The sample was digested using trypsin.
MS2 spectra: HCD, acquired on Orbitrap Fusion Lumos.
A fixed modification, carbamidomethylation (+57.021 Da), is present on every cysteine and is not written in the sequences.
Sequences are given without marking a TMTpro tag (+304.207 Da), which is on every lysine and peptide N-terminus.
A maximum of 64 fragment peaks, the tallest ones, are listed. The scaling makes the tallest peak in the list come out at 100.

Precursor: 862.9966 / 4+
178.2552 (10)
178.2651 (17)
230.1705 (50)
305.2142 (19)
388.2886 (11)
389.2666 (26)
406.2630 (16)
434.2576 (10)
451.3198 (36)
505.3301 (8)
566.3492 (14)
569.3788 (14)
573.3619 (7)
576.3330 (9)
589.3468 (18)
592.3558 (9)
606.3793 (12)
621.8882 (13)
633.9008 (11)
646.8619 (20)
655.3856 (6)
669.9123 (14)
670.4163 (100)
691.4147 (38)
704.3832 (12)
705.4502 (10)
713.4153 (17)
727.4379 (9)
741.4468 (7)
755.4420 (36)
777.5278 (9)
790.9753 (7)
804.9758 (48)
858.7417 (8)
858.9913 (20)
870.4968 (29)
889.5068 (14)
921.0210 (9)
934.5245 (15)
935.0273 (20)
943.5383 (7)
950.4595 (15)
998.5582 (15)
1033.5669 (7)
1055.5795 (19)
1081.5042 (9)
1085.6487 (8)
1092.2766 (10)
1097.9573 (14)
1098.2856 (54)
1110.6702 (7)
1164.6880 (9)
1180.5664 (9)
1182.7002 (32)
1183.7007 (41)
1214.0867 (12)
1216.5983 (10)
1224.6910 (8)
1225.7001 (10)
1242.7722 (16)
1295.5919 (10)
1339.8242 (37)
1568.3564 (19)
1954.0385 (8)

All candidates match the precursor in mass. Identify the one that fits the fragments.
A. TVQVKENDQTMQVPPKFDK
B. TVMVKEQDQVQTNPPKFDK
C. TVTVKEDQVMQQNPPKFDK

C, peptide TVTVKEDQVMQQNPPKFDK. b and y ions matched to peaks: 11 for A, 13 for B and 23 for C.

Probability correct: 99%
Peak annotations: 670.4163 y6++; 804.9758 b9++; 691.4147 b7++; 1339.8242 y6+; 755.4420 b8++; 451.3198 y1+; 870.4968 b10++; 858.9913 parent-NH3++++ M+1; 935.0273 b11++ M+1; 305.2142 cleaved tag; 1055.5795 b13++; 713.4153 y3+; 1242.7722 y5+; 406.2630 b1+; 934.5245 b11++; 998.5582 b12++; 569.3788 b5++; 566.3492 y2+; 889.5068 PPKFD internal; 621.8882 y5++; 606.3793 b3+; 633.9008 b6++; 705.4502 b4+; 727.4379 y7++; 921.0210 y10++; 505.3301 b2+; 858.7417 parent-NH3++++; 573.3619 y4++